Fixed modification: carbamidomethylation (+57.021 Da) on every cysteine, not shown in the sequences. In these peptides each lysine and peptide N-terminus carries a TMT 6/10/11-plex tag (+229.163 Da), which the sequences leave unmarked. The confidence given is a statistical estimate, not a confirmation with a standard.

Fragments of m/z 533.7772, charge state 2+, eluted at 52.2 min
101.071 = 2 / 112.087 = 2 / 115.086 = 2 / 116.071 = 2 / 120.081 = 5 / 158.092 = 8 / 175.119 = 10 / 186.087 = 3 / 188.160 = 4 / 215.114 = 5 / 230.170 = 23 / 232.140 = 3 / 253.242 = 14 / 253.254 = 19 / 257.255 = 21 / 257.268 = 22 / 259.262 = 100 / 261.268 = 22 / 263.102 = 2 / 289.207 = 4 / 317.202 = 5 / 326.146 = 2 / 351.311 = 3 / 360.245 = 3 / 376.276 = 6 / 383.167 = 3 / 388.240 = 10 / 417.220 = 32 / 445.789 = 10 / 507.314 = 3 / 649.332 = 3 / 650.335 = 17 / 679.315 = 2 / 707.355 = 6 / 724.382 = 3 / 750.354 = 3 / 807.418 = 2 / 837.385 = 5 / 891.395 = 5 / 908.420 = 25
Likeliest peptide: SAFDGQGR
Conf.: confident
Mods: only the fixed ones
Molecular formula: C42[13C]4H72N13[15N]O15
Monoisotopic mass: 1065.5406 Da
Intensity explained: 34%
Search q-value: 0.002
Taxon: Mytilus galloprovincialis
Cleavage: one end was not made by the enzyme
Order not shown by the fragments: F3-D4
Peak identities:
| m/z | ion |
|---|---|
| 175.119 | y1 |
| 232.140 | y2 |
| 417.220 | y4 |
| 679.315 | y6 |
| 750.354 | y7 |
| 317.202 | b1 |
| 388.240 | b2 |
| 650.335 | b4 |
| 707.355 | b5 |
| 158.092 | y1-NH3 |
| 215.114 | y2-NH3 |
| 289.207 | a1 |
| 360.245 | a2 |
| 507.314 | a3 |
| 101.071 | imm Q |
| 112.087 | imm R-NH3 |
| 120.081 | imm F |
| 230.170 | intact tag |

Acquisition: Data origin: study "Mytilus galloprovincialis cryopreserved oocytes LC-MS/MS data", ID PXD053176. The sample was taken from Mytilus galloprovincialis. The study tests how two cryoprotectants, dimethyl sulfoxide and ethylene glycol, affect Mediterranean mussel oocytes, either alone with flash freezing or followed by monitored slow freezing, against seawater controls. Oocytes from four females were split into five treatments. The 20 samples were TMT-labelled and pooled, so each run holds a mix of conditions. Proteolytic enzyme: trypsin. Mass spectrometer: LTQ Orbitrap Elite.